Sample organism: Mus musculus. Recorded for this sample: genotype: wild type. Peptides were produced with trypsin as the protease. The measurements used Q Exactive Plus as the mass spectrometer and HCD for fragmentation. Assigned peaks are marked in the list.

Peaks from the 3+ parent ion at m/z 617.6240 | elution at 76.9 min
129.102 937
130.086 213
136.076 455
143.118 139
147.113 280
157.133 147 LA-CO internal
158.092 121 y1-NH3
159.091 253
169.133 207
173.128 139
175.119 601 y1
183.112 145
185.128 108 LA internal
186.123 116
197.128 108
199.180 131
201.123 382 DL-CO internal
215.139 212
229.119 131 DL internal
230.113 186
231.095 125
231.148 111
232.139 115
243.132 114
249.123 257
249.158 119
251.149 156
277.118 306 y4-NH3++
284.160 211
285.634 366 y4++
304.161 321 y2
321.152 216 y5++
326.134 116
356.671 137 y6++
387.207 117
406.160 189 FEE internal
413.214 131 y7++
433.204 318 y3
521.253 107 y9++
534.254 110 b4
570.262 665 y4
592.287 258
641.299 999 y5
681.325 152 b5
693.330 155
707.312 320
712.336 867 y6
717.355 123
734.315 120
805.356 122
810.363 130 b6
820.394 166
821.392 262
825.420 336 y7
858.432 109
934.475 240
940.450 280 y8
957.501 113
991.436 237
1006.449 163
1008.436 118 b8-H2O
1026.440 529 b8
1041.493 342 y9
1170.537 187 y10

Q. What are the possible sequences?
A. KFEEFQ(deam)TDLAAHEER
Conf.: 99%
Alternatives: -